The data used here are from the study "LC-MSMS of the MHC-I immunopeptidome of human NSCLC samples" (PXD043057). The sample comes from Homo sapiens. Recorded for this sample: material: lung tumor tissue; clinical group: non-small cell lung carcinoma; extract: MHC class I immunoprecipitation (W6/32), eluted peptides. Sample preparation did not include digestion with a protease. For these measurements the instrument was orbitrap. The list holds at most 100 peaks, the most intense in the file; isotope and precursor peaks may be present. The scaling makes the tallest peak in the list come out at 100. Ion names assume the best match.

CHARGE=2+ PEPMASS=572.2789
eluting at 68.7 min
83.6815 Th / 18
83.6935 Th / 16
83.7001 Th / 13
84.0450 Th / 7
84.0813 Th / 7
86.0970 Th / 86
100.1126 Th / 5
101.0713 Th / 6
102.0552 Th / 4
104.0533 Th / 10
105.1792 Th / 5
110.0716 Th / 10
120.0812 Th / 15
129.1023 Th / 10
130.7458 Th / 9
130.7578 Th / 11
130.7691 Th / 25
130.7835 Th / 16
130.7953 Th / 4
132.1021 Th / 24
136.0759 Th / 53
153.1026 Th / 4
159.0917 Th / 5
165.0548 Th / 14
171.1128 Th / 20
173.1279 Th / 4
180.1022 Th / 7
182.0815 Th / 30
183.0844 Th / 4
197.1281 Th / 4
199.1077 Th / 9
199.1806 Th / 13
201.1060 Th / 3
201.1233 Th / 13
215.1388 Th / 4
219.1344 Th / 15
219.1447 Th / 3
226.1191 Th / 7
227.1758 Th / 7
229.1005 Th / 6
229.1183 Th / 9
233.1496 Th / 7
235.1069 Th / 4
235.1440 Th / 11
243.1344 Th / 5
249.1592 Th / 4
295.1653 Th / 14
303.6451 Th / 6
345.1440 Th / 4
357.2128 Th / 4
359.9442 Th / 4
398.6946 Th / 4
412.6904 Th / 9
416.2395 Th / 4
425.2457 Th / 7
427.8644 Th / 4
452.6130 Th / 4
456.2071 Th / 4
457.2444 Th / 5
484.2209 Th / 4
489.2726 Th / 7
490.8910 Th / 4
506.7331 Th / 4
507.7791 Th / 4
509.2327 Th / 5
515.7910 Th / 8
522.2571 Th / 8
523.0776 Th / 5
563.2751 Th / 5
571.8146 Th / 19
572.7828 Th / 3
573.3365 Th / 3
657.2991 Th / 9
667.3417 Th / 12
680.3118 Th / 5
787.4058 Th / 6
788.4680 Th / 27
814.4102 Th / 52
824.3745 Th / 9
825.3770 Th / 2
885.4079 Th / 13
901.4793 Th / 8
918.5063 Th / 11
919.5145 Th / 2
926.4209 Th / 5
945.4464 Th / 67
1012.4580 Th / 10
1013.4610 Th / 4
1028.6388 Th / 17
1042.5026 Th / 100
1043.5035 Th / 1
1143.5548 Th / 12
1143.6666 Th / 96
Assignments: [(132.1021, "y1"), (219.1344, "y2"), (667.3417, "y5"), (814.4102, "y6"), (945.4464, "y7"), (1042.5026, "y8"), (199.1077, "b2"), (1012.4580, "b8"), (506.7331, "b8²⁺"), (201.1233, "y2-H2O"), (171.1128, "a2"), (563.2751, "precursor-H2O²⁺"), (1143.5548, "precursor"), (201.1060, "int(PM-CO)"), (229.1005, "int(PM)"), (824.3745, "int(PMFREY)"), (84.0450, "E-H2O immonium"), (86.0970, "L/I immonium"), (102.0552, "E immonium"), (104.0533, "M immonium"), (120.0812, "F immonium"), (136.0759, "Y immonium"), (825.3770, "int(PMFREY)+i"), (1013.4610, "b8+i"), (1043.5035, "y8+i")]
Ranked matches:
1. TPMFREYSL 0.99
Molecular formula: C52H78N12O15S
Monoisotopic mass: 1142.5430 Da
Error: +0.2 ppm
Intensity explained: 46%
From protein: Serine hydroxymethyltransferase, mitochondrial (SHMT2, P34897)
Order not fixed by the main ion series: R5-Y7